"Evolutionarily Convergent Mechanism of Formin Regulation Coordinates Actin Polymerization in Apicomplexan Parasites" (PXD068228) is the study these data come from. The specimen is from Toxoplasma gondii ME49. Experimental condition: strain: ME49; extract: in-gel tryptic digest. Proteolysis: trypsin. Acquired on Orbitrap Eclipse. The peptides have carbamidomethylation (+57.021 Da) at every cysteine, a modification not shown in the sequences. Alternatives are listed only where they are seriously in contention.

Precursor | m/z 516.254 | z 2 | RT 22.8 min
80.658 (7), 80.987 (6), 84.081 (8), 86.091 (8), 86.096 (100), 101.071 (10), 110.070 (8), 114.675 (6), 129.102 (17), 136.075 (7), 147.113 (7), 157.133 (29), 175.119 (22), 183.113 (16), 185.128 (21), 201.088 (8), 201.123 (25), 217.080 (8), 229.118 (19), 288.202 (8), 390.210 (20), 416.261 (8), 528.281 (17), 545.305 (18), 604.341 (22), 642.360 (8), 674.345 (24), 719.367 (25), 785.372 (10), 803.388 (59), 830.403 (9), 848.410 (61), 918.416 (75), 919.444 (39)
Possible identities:
#1 LDEEEQLR (prob. 99%)
Chemical formula: C42H70N12O18
Calculated mass: 1030.4931 Da
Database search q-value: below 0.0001
Source protein: DEAD/DEAH box helicase domain-containing protein (TGME49_294350, A0A125YTI6)
Neutral mass: 1030.493 Da
Order taken from the database: none
Marked peaks: 86.096 (Imm-L/I), 918.416 (y7), 803.388 (y6), 201.123 (a2), 674.345 (y5), 175.119 (y1), 229.118 (b2), 545.305 (y4), 528.281 (y4-NH3), 101.071 (Imm-Q), 785.372 (y6-H2O), 416.261 (y3), 288.202 (y2)
Another precursor seems to contribute: IAEDTLASGR/2 at m/z 516.77, with 185.128 (b2), 390.210 (y4), 604.341 (y6), 719.367 (y7), 848.410 (y8), 919.444 (y9)